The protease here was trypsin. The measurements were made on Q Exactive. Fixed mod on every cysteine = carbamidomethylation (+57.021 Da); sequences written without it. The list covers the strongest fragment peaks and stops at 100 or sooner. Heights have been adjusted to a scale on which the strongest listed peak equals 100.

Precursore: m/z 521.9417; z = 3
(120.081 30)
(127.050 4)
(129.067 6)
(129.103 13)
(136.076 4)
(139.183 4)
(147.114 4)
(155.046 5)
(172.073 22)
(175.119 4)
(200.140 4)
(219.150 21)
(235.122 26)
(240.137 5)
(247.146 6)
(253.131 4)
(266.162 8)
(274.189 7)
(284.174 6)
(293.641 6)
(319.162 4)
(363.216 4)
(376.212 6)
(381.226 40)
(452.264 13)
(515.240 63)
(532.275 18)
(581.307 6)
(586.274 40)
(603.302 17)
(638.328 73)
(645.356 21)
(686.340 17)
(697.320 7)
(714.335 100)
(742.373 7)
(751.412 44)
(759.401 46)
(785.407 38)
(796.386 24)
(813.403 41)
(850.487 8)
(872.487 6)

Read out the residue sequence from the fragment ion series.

Precursor (3+) at m/z 521.9417: neutral mass 1562.803 Da.

The y series is read from the C-terminus and starts from water plus a proton (19.018):
y1 147.114: +128.096 = K
y2 284.174: +137.060 = H
y3 381.226: +97.052 = P
y4 452.264: +71.038 = A
y5 581.307: +129.043 = E
y6 638.328: +57.021 = G
y7 751.412: +113.084 = L/I
y8 850.487: +99.075 = V
Gap between the last y ion and the whole peptide (MH+): 713.32 = a gap, not read here

Series: b; read from: N-terminus; start: a proton (1.007):
b(n) 515.240: +514.233 = a gap, not read here
b(n) 586.274: +71.034 = A
b(n) 714.335: +128.061 = Q
b(n) 813.403: +99.068 = V

These steps get as far as (514.233 Da)AQVLGEAPHK, leaving the gaps open. Each L may be isoleucine.

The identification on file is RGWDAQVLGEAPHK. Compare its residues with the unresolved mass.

514.233 = RGWD (calculated 514.229)
Its calculated mass is 1562.795 Da, and the precursor gives 1562.803.

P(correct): 0.99
Peak assignments: y1 = 147.114; y2 = 284.174; y3 = 381.226; y4 = 452.264; y5 = 581.307; y6 = 638.328; y7 = 751.412; y7^2 = 376.212; y8 = 850.487; b4 = 515.240; b5 = 586.274; b5^2 = 293.641; b6 = 714.335; b7 = 813.403; y1-H2O = 129.103; y2-H2O = 266.162; y3-H2O = 363.216; b7-NH3 = 796.386; a6 = 686.340; a7 = 785.407; internal PH = 235.122